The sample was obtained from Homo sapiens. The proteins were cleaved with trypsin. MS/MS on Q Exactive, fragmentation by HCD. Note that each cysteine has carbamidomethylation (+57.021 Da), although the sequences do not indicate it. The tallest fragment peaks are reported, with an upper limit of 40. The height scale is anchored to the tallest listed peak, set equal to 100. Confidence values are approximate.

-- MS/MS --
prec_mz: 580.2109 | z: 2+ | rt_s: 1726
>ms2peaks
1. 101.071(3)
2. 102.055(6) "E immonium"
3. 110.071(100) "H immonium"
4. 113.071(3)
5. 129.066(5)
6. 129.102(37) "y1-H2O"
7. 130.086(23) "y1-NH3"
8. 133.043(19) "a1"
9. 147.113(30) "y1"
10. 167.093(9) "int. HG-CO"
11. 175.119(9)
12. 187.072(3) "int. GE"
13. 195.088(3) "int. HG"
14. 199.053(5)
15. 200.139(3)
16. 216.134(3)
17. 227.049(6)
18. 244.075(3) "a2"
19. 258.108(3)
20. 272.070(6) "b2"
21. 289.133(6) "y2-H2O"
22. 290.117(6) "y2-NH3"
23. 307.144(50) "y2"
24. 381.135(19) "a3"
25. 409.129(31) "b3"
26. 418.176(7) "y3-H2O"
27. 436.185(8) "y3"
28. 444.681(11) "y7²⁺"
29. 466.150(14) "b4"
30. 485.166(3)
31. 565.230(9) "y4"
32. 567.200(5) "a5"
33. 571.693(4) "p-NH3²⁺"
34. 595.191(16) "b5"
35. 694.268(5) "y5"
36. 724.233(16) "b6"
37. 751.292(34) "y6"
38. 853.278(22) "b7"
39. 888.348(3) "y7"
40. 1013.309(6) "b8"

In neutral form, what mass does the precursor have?
Taking the proton mass 1.00728 off the m/z and then multiplying by 2 gives 1158.407 Da.

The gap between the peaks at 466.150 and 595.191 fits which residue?
The step is 129.041; glutamate (E) has residue mass 129.043 and matches it.

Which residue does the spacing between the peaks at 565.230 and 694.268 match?
The two peaks differ by 129.038; this matches glutamate (E), residue mass 129.043.

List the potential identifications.
CQ[Ammonia-loss]HGEEECK - 90%

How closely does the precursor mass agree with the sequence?
The calculated value is m/z 580.2108, and the resulting error is +0.2 ppm.